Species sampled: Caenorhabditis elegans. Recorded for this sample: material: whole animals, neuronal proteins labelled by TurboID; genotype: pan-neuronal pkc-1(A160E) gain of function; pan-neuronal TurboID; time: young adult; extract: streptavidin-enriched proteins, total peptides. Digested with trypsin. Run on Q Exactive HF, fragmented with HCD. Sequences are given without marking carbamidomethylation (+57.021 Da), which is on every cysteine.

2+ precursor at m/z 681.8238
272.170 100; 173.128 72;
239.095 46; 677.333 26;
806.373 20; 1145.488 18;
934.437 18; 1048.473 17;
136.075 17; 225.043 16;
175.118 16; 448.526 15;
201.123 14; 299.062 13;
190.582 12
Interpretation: SLNNQENYQPR
Certainty: 99%
Mods: none
Calculated mass: 1361.6324 Da
Mass error: +0.5 ppm
Backbone bonds with an ion: 7 of 10
Taxon: Caenorhabditis elegans
Stretches of unproven order: S1-L2, N7-Q9
Fragment assignments:
272.170 100 y2; 173.128 72 a2;
239.095 46 ?; 677.333 26 y5;
806.373 20 y6; 1145.488 18 y9-17;
934.437 18 y7; 1048.473 17 y8;
136.075 17 imm. Y; 225.043 16 ?;
175.118 16 y1; 448.526 15 ?;
201.123 14 b2; 299.062 13 ?;
190.582 12 ?